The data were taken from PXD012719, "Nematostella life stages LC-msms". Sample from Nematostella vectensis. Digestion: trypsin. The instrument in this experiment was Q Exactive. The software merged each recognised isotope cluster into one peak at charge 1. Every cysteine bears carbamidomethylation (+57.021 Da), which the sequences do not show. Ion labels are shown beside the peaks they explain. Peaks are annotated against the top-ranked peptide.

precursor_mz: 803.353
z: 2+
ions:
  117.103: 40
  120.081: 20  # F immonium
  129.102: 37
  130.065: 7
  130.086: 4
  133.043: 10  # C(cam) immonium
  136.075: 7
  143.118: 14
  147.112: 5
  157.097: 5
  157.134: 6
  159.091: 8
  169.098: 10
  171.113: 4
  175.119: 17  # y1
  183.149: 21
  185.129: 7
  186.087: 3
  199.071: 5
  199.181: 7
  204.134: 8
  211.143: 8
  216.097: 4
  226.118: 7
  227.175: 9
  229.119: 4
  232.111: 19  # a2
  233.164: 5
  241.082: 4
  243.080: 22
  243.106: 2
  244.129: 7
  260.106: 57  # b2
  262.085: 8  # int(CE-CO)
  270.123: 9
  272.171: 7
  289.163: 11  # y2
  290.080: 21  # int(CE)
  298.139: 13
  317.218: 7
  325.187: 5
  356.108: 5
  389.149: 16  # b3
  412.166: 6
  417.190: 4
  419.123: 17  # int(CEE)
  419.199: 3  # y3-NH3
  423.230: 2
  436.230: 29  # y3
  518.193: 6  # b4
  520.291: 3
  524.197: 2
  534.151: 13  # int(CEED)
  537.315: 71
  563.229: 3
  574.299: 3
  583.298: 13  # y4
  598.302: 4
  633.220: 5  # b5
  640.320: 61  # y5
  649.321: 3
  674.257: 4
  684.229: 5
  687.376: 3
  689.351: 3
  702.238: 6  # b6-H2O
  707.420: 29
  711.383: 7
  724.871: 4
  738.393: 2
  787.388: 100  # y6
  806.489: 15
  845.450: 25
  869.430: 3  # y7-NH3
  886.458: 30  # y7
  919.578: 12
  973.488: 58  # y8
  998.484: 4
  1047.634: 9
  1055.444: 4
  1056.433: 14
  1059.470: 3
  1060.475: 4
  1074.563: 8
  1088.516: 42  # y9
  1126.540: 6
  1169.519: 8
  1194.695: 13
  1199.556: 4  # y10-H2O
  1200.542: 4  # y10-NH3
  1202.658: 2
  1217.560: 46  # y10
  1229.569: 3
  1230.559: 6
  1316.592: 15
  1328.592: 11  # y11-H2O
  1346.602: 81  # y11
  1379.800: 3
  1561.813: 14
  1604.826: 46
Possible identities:
1. VCEEDSVFGFFNR	0.99
Mods: only the fixed ones | Molecular formula: C71H100N18O23S | Cleavages seen: 11 of 12 | Organism: Nematostella vectensis